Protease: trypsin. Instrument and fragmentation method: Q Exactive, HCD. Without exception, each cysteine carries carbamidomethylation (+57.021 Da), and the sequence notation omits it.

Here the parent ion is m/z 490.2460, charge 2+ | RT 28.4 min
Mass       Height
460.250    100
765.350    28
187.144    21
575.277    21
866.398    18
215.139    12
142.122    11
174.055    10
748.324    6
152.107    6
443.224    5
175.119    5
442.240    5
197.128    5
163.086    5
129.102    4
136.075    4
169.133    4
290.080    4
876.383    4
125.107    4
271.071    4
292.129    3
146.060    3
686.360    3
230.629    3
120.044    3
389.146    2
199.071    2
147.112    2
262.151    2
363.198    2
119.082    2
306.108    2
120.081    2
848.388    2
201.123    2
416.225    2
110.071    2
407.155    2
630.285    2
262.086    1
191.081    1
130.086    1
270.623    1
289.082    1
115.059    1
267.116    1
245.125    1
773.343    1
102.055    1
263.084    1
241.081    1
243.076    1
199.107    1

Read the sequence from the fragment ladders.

Precursor m/z 490.2460, charge 2+, neutral mass 978.477 Da.

The y series goes from the C-terminus, and its starting value is water plus a proton (19.018):
y1 175.119: +156.101 = R
y2 262.151: +87.032 = S
y3 363.198: +101.047 = T
y4 460.250: +97.052 = P
y5 575.277: +115.027 = D
y6 765.350: +190.073 = W(+3.99)
y7 866.398: +101.048 = T
From the last y ion to the whole peptide (MH+): 113.09 = L/I

With a calculated mass of 978.477 Da, LTW[Trp->Kynurenin]DPTSR is the matched peptide. These steps cannot tell L from I.

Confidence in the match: probable, 90%
Marked peaks: {"175.119": "y1", "187.144": "a2", "197.128": "b2-H2O", "199.107": "internal PT", "215.139": "b2", "230.629": "y4 2+", "245.125": "y2-NH3", "262.151": "y2", "292.129": "internal TW[Trp->Kynurenin]", "306.108": "internal W[Trp->Kynurenin]D", "363.198": "y3", "389.146": "internal TW[Trp->Kynurenin]D-H2O", "407.155": "internal TW[Trp->Kynurenin]D", "442.240": "y4-H2O", "443.224": "y4-NH3", "460.250": "y4", "575.277": "y5", "748.324": "y6-NH3", "765.350": "y6", "848.388": "y7-H2O", "866.398": "y7"}